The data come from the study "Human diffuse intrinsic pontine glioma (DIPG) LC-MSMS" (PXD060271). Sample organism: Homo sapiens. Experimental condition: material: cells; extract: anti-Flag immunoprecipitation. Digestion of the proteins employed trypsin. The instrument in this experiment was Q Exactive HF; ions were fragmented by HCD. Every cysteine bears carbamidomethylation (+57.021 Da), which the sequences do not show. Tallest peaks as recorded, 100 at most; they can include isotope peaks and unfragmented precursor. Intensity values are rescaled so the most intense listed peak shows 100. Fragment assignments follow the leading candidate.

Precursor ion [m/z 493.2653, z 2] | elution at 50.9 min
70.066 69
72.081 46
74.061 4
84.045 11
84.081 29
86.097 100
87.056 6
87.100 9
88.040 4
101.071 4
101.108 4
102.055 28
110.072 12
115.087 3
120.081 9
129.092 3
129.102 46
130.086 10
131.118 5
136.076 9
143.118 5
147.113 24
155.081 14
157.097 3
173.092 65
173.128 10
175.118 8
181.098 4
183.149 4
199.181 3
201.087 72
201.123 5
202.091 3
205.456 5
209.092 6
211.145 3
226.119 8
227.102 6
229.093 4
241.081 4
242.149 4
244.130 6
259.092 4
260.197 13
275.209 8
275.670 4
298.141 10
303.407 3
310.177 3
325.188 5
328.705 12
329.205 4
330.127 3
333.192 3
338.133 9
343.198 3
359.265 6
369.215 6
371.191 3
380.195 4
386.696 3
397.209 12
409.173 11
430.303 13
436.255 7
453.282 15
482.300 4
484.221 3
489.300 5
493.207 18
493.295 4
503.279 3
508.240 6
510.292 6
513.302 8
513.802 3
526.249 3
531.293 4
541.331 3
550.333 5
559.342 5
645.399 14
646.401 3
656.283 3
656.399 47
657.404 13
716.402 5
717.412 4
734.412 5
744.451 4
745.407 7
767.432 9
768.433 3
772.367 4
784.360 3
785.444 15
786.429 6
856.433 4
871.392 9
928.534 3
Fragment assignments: 70.066 (imm. P) | 72.081 (imm. V) | 84.045 (imm. E-H2O) | 84.081 (imm. K-NH3) | 86.097 (imm. L/I) | 87.100 (imm. L/I M+1) | 101.108 (imm. K) | 102.055 (imm. E) | 129.102 (y1-H2O) | 130.086 (y1-NH3) | 147.113 (y1) | 173.092 (a2) | 201.087 (b2) | 202.091 (b2 M+1) | 209.092 (EP-H2O internal) | 227.102 (EP internal) | 241.081 (EE-H2O internal) | 259.092 (EE internal) | 260.197 (y2) | 298.141 (PEA internal) | 328.705 (y6++) | 329.205 (y6++ M+1) | 330.127 (b3) | 359.265 (y3) | 397.209 (PEAV internal) | 409.173 (b4-H2O) | 430.303 (y4) | 510.292 (PEAVL internal) | 541.331 (y5-H2O) | 559.342 (y5) | 656.399 (y6) | 657.404 (y6 M+1) | 767.432 (y7-H2O) | 768.433 (y7-H2O M+1) | 785.444 (y7)
What it could be:
#1 AEEPEAVLK	99%
Elemental formula: C43H72N10O16
Calculated monoisotopic mass: 984.5128 Da
Precursor mass error: +3.3 ppm
Intensity explained: 66%
Bond coverage: 7 of 8
Protein: Fatty acid synthase (FASN, P49327)
Location: 1858-1866
Protein's organism: Homo sapiens
Precursor neutral mass: 984.516 Da
Residues whose order the peaks leave open: A1-E2